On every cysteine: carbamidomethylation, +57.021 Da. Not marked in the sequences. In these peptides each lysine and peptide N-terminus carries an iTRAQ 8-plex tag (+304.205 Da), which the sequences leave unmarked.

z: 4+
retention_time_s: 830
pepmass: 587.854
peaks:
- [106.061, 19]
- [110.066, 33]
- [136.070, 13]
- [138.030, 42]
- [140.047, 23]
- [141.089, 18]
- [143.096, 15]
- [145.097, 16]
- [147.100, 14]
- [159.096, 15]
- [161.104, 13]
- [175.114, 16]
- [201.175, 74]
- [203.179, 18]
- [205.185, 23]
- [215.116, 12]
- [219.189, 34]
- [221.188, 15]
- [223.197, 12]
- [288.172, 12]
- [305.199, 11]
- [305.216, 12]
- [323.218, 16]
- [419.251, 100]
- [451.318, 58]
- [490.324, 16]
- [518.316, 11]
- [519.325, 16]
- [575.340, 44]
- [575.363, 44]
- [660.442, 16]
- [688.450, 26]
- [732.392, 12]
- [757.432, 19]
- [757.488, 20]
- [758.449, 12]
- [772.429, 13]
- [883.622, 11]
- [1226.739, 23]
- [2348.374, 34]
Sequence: GGVGGTDGFLNSVKK (90%)
PTMs: only the fixed ones | Calculated mass: 2347.3628 Da | Backbone bonds with an ion: 5 of 14 | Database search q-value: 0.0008 | Measured neutral mass: 2347.387 Da
Ions assigned:
419.251 → b2+
451.318 → y1+
490.324 → a3+
518.316 → b3+
575.340 → b4+
883.622 → y2+

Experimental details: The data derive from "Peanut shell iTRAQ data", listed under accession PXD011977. This sample is of Arachis hypogaea origin. Sample details: run type: fraction series; material: shell; extract: high-pH reversed-phase peptide fraction; itraq channels: mixed treatment conditions. Proteins were digested with trypsin. Note that the instrument was TripleTOF 5600.